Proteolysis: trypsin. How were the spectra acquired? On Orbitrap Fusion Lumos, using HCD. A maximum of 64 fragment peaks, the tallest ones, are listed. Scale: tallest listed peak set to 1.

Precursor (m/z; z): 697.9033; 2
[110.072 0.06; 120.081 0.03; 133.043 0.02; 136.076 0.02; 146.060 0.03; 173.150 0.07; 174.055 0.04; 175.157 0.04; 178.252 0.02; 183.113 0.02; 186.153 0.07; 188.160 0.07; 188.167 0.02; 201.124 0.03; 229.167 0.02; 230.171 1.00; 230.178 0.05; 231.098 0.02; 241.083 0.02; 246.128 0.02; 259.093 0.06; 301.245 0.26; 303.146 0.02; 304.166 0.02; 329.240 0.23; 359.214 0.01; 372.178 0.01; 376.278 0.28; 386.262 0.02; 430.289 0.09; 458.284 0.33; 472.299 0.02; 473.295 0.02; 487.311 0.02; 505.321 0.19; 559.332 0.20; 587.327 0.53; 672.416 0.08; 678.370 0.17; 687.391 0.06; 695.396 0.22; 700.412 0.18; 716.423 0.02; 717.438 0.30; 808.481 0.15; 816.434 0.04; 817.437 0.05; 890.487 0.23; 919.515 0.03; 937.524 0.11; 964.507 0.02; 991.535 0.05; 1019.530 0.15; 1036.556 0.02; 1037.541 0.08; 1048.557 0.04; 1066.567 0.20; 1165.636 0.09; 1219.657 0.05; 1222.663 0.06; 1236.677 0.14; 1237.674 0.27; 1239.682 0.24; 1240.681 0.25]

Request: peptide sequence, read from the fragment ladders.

Charge 2+ and m/z 697.9033 put the neutral mass of the precursor at 1393.792 Da.

y-ion ladder, read starting at the C-terminus, from H2O plus a proton (19.018):
y1 376.278: +357.260 = K(+229.16)
y2 505.321: +129.043 = E
y3 695.396: +190.075 = W(+3.99)
y4 808.481: +113.085 = L/I
y5 937.524: +129.043 = E
y6 1066.567: +129.043 = E
End of the y ladder to MH+: 328.23 = V with the terminal +229.16

The b ions, taken from the N-terminus, build up from a proton (1.007):
b1 329.240: +328.233 = V with the terminal +229.16
b2 458.284: +129.044 = E
b3 587.327: +129.043 = E
b4 700.412: +113.085 = L/I
b5 890.487: +190.075 = W(+3.99)
b6 1019.530: +129.043 = E
From the last b ion up to MH+ less water: 357.26 = K(+229.16)

The matching sequence is [TMT6plex]-VEELW[Trp->Kynurenin]EK[TMT6plex], which has a calculated mass of 1393.786 Da. The masses do not tell L from I, so that choice is not read from the ladders.

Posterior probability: 0.90
Fragment assignments:
- intact tag, 230.171
- int EE-CO, 231.098
- int EE-H2O, 241.083
- int EE, 259.093
- a1, 301.245
- int LW[Trp->Kynurenin], 304.166
- b1, 329.240
- int EEL, 372.178
- y1, 376.278
- a2, 430.289
- b2, 458.284
- y2-H2O, 487.311
- y2, 505.321
- a3, 559.332
- b3, 587.327
- a4, 672.416
- y3-NH3, 678.370
- y3, 695.396
- b4, 700.412
- y4, 808.481
- b5, 890.487
- y5-H2O, 919.515
- y5, 937.524
- a6, 991.535
- b6, 1019.530
- y6-H2O, 1048.557
- y6, 1066.567